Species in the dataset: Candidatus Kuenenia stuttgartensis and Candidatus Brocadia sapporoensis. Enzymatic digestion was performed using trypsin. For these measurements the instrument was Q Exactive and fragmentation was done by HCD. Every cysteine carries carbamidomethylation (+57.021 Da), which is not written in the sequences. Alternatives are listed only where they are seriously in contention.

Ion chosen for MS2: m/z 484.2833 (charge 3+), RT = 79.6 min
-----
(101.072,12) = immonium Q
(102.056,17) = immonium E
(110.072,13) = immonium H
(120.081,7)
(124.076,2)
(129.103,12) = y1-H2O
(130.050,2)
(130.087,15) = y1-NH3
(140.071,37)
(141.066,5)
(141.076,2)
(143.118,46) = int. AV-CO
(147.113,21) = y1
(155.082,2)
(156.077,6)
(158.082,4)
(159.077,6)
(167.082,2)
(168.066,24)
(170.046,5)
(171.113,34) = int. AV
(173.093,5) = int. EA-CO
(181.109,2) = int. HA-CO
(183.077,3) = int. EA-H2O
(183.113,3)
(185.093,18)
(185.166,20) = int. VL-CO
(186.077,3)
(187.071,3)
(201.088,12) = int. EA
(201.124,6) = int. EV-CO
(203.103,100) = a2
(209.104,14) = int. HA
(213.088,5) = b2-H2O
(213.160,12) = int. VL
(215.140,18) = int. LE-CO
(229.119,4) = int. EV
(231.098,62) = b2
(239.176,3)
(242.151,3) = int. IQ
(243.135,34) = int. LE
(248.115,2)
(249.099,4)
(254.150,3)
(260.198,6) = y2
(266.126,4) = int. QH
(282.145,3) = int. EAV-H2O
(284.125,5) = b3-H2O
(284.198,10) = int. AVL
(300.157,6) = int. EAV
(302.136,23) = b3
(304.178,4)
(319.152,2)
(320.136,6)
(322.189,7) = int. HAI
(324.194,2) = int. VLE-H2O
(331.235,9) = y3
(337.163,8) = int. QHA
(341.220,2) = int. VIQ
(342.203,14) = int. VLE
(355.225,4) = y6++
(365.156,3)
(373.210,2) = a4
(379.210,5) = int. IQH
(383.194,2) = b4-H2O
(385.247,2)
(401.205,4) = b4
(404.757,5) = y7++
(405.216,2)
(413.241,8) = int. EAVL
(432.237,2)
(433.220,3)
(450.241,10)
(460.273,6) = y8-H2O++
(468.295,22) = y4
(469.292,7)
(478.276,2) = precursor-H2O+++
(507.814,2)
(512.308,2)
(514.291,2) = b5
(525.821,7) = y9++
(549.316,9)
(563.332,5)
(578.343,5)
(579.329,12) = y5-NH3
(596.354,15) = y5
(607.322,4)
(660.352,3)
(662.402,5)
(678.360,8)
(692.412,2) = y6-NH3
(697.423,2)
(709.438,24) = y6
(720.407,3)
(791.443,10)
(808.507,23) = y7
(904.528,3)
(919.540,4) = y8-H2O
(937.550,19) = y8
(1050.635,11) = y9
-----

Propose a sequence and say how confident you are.
TEAVLEVIQHAIK
Assignment confidence: 99%

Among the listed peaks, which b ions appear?
b2, b3, b4 and b5.

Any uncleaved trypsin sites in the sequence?
Missed cleavages: none.

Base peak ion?
m/z 203.103 is due to a2, that is, the first 2 residues (TE), charge 1+, minus CO.